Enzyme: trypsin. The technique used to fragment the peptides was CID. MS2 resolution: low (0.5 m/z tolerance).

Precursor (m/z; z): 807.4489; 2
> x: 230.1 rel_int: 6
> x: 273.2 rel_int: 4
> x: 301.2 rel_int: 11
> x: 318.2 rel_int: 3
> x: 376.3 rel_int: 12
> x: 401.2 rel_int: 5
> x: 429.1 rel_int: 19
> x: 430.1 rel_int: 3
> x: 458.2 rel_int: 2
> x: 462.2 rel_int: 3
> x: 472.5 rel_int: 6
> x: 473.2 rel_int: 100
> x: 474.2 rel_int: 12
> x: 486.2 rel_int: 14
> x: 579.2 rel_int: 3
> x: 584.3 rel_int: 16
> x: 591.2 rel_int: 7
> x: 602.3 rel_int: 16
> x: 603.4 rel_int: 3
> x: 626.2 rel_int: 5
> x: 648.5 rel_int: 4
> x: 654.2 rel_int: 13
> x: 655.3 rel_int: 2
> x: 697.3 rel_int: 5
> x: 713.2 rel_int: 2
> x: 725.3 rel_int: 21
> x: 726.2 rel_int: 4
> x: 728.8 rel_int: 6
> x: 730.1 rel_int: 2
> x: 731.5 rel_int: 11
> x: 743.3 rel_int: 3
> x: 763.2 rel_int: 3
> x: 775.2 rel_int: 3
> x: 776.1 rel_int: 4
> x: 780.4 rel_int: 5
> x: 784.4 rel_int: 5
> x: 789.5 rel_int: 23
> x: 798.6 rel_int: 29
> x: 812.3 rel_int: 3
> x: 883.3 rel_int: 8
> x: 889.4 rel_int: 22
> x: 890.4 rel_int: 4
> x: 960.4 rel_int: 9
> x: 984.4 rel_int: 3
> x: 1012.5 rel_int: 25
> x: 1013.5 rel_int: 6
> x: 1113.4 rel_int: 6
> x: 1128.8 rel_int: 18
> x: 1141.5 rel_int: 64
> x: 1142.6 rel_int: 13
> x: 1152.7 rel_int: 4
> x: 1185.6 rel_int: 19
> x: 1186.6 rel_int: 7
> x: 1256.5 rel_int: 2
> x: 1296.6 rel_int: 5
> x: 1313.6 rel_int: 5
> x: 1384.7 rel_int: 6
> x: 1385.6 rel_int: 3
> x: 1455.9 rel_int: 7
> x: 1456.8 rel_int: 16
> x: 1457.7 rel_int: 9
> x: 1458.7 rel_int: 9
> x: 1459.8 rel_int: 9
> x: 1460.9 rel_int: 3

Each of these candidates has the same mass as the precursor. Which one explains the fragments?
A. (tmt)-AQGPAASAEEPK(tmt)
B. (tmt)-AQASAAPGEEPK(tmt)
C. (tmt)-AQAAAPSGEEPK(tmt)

Answer: A
Match counts for b and y ions: 18 for A, 11 for B and 11 for C.

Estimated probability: 0.99
Labelled peaks: 376.3 [y1], 473.2 [y2], 602.3 [y3], 731.5 [y4], 889.4 [y6], 960.4 [y7], 1185.6 [y10], 1313.6 [y11], 301.2 [b1], 429.1 [b2], 486.2 [b3], 654.2 [b5], 725.3 [b6], 812.3 [b7], 883.3 [b8], 1012.5 [b9], 1141.5 [b10], 1296.6 [y11-NH3], 273.2 [a1], 401.2 [a2], 458.2 [a3], 626.2 [a5], 697.3 [a6], 584.3 [y3-H2O or y10-H2O^2+], 798.6 [prec-H2O^2+], 430.1 [b2 isotope], 474.2 [y2 isotope], 603.4 [y3 isotope], 655.3 [b5 isotope], 726.2 [b6 isotope], 890.4 [y6 isotope], 1142.6 [b10 isotope], 1186.6 [y10 isotope]